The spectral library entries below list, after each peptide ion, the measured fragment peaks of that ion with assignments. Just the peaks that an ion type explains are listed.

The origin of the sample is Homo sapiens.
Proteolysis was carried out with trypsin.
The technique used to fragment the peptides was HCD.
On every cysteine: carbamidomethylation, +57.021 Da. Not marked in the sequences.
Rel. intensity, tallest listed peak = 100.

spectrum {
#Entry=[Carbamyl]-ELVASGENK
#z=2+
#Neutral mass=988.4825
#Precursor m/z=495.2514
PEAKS
102.0556; 34 imm. E
129.1026; 52 y1-H2O
130.0868; 22 y1-NH3
145.0611; 31 a1
147.1132; 38 y1
159.0766; 4 int. AS
173.0561; 100 b1
187.0718; 4 int. GE
244.1294; 5 y2-NH3
258.1460; 9 a2
261.1566; 21 y2
286.1400; 49 b2
345.1400; 3 int. ASGE
372.1861; 3 y3-H2O
385.2076; 13 b3
447.2219; 12 y4
534.2511; 26 y5
605.2879; 64 y6
704.3541; 32 y7
817.4421; 17 y8
}
Assignment confidence: confident

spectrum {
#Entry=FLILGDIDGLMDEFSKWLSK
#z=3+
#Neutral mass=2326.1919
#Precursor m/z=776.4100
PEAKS
120.0817; 49 imm. F
129.1037; 14 y1-H2O
147.1141; 5 y1
159.0928; 4 imm. W
199.1818; 20 int. LI-CO
201.1248; 6 int. LS
227.1766; 14 int. LI
233.1663; 74 a2
234.1467; 17 y2
261.1611; 100 b2
286.1414; 15 int. LGD
347.2321; 6 y3
374.2465; 30 b3
399.2263; 5 int. ILGD
401.1698; 5 int. GDID
533.3140; 6 y4
720.8607; 24 y12 2+
748.4432; 7 y6
778.3814; 7 y13 2+
895.5097; 8 y7
920.9484; 67 y16 2+
977.4865; 53 y17 2+
1024.5511; 5 y8
1034.0334; 27 y18 2+
1139.5800; 14 y9
1270.6130; 20 y10
1440.7257; 17 y12
}
Assignment confidence: confident

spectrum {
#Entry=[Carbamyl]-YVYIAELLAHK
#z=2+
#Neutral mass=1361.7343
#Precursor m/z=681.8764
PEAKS
102.0554; 12 imm. E
110.0717; 37 imm. H
129.1023; 45 y1-H2O
130.0863; 22 y1-NH3
136.0756; 77 imm. Y
147.1128; 29 y1
179.0813; 56 a1
207.0765; 100 b1
235.1444; 23 int. VY-CO
243.1341; 8 int. EL
263.1392; 12 int. VY
284.1706; 27 y2
306.1444; 71 b2
355.2094; 11 y3
468.2913; 8 y4
469.2075; 24 b3
581.3774; 12 y5
710.4199; 11 y6
781.4561; 69 y7
894.5414; 44 y8
1057.5991; 65 y9
}
Assignment confidence: confident